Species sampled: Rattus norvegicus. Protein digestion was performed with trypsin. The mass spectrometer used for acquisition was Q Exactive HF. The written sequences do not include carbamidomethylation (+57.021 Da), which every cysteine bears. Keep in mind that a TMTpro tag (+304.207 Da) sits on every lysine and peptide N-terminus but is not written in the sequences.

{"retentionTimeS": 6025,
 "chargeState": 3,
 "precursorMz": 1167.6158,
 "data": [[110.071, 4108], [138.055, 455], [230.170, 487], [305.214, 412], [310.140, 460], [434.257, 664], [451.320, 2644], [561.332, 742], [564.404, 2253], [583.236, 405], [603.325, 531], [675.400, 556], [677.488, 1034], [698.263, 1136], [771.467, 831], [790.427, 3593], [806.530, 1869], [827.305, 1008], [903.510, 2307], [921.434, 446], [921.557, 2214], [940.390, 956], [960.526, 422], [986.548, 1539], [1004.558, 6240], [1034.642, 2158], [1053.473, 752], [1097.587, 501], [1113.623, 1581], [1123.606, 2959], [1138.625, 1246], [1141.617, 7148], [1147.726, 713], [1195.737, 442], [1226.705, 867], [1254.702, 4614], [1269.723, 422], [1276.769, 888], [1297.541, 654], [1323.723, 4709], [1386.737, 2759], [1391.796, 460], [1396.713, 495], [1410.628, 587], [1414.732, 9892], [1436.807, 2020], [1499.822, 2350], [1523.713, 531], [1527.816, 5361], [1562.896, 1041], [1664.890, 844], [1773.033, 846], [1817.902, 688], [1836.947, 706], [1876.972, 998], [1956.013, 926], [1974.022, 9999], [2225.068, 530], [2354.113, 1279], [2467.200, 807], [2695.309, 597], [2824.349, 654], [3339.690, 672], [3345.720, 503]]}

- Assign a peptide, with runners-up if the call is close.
  * EAGLDITHICLPPDSGEDEIIDEILK | 99%

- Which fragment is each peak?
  {"451.320": "y1", "564.404": "y2", "677.488": "y3", "806.530": "y4", "921.557": "y5", "1034.642": "y6", "1147.726": "y7", "1276.769": "y8", "1391.796": "y9", "1664.890": "y12", "1876.972": "y14", "1974.022": "y15", "434.257": "b1", "675.400": "b4", "790.427": "b5", "903.510": "b6", "1004.558": "b7", "1141.617": "b8", "1254.702": "b9", "1414.732": "b10", "1527.816": "b11", "1836.947": "b14", "2225.068": "b18", "2354.113": "b19", "2467.200": "b20", "2695.309": "b22", "2824.349": "b23", "1956.013": "y15-H2O", "986.548": "b7-H2O", "1123.606": "b8-H2O", "1396.713": "b10-H2O", "1113.623": "a8", "1226.705": "a9", "1386.737": "a10", "1499.822": "a11", "310.140": "internal PPD", "583.236": "internal PPDSGE", "110.071": "Imm-H", "305.214": "cleaved tag"}

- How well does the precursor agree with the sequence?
  Theory gives m/z 1167.6157; the error is then +0.1 ppm.

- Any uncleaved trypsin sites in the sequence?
  No missed cleavages.